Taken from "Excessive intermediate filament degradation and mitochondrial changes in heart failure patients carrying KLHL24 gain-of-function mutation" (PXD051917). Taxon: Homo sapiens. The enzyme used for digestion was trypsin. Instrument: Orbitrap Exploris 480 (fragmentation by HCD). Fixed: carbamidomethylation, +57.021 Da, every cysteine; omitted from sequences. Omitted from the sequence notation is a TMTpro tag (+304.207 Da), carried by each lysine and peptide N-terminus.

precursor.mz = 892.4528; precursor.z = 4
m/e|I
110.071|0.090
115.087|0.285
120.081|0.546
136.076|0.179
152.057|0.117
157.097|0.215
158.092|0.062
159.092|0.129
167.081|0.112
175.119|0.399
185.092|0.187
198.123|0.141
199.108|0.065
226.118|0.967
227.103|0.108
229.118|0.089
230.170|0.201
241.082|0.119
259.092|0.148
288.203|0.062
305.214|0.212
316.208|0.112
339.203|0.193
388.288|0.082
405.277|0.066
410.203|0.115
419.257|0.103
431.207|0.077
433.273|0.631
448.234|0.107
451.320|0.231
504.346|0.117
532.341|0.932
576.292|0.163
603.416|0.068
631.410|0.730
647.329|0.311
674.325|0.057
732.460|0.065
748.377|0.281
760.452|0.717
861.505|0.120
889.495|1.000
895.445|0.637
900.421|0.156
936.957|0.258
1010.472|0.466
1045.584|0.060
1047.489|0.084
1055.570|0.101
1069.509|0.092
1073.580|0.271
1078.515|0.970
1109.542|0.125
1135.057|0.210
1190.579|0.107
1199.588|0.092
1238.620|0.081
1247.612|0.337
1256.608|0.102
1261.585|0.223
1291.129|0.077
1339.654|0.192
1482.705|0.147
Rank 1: QVVEEPSPQLPADRFSPEFVDFTAQCLR
Chance of being right: 99%
Modifications: only the fixed ones | Calculated mass: 3565.7836 Da | Backbone bonds with an ion: 21 of 27 | Protein match: Dual specificity mitogen-activated protein kinase kinase 3 (MAP2K3, P46734) | Taxon: Homo sapiens | Order not shown by the fragments: P8-Q9, P11-D13, R14-S16, P17-E18
Assigned peaks: 120.081 = immonium F, 157.097 = int. PS-CO, 158.092 = y1-NH3, 167.081 = int. PS-H2O, 175.119 = y1, 185.092 = int. PS, 198.123 = int. PQ-CO, 199.108 = int. EP-CO, 226.118 = int. PQ, 227.103 = int. EP, 229.118 = int. VE, 241.082 = int. EE-H2O, 259.092 = int. EE, 288.203 = y2, 305.214 = cleaved tag, 339.203 = int. PQL, 405.277 = a1, 410.203 = int. PSPQ, 431.207 = y3-NH3, 433.273 = b1, 448.234 = y3, 504.346 = a2, 532.341 = b2, 576.292 = y4, 603.416 = a3, 631.410 = b3, 647.329 = y5, 674.325 = int. PADRFS, 732.460 = a4, 748.377 = y6, 760.452 = b4, 861.505 = a5, 889.495 = b5, 895.445 = y7, 936.957 = y15 2+, 1010.472 = y8, 1045.584 = a7, 1055.570 = b7-H2O, 1069.509 = y18-H2O 2+, 1073.580 = b7, 1078.515 = y18 2+, 1109.542 = y9, 1135.057 = y19 2+, 1190.579 = y20-NH3 2+, 1247.612 = y21 2+, 1256.608 = y10, 1291.129 = y22 2+, 1339.654 = y23 2+, 1482.705 = y12